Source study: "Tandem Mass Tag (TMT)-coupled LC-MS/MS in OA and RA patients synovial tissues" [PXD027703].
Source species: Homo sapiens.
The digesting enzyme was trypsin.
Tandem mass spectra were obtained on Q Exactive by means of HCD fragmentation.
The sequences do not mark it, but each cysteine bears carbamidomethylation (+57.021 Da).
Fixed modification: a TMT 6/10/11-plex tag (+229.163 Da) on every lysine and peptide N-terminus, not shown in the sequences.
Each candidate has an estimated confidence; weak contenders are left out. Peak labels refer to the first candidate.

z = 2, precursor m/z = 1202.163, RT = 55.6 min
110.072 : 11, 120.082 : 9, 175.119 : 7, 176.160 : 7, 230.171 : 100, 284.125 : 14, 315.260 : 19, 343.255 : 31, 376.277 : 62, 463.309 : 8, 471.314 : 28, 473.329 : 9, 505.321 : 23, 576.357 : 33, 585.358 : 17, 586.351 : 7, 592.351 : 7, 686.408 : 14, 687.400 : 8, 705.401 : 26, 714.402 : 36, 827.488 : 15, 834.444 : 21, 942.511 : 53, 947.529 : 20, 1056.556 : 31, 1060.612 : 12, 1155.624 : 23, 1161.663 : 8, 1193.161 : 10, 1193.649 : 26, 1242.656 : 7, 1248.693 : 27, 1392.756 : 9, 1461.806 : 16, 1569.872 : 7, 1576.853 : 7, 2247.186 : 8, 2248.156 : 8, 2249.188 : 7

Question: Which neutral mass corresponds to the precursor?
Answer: That works out to 2402.311 Da: (m/z − 1.00728) × 2.

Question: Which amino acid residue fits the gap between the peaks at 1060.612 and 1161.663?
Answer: Peak-to-peak difference 101.051; matches threonine (T), residue mass 101.048.

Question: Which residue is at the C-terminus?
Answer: K = lysine.

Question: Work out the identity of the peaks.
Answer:
cleaved tag 230.171
a1 315.260
b1 343.255
y1 376.277
b2 471.314
y2 505.321
y3 576.357
b3 585.358
a4 686.408
y4 705.401
b4 714.402
b5 827.488
y5 834.444
b6 942.511
y6 947.529
b7 1056.556
y7 1060.612
b8 1155.624
y8 1161.663
prec-H2O 2+ 1193.161
prec-NH3 2+ 1193.649
b9 1242.656
y9 1248.693
y11 1461.806
b12 1569.872

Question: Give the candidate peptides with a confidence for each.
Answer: LQNELDNVSTLLEEAEK, secure, 99%

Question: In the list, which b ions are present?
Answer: b1, b2, b3, b4, b5, b6, b7, b8, b9 and b12.

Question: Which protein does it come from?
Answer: Myosin-10 (MYH10, P35580), residues 1285 to 1301.